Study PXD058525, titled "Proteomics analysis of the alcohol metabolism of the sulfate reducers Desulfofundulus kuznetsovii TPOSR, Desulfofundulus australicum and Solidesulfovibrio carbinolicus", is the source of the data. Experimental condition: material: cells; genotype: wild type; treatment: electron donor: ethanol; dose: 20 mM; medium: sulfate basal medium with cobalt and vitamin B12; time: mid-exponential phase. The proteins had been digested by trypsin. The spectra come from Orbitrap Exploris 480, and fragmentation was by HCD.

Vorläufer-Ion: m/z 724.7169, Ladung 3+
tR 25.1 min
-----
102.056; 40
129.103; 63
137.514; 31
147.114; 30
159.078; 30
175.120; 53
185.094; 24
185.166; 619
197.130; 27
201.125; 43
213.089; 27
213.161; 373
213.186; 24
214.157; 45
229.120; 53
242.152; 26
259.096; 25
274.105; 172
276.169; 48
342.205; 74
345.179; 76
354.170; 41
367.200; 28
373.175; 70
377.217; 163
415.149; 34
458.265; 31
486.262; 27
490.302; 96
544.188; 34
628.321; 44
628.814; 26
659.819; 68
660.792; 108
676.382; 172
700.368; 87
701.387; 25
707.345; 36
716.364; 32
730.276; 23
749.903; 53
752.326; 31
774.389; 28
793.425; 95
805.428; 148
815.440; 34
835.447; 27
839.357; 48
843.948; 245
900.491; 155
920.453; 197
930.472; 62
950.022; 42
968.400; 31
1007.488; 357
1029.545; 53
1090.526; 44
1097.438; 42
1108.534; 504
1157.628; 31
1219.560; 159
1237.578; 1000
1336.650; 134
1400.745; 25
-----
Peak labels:
159.078	b2
175.120	y1
274.105	b3
345.179	a4
373.175	b4
458.265	a5
486.262	b5
700.368	y13++
701.387	y6
749.903	y14++
793.425	y15++
815.440	y7
835.447	y16-NH3++
843.948	y16++
900.491	y17++
930.472	y8
950.022	y18++
1029.545	y9
1157.628	y10
Shortlist:
* TGDVITSVGGQKVDNANDLLR (confidence 99%)
Modifications: none
Chemical formula: C90H154N28O34
Monoisotopic mass: 2171.1182 Da
Error: +4.9 ppm
Explained intensity: 21%
Bonds covered: 13 of 20
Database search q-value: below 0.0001
Measured neutral mass: 2171.129 Da
Residues the ladder does not order: T1-G2, G9-Q11, A16-L20
Probably mixed in: IVETSDEWITTR [z=2] - b2 213.161, y2 276.169, b3 342.205, y3 377.217, y4 490.302, y5 676.382, y6 805.428, y7 920.453, y8 1007.488, y9 1108.534, y10 1237.578, y11 1336.650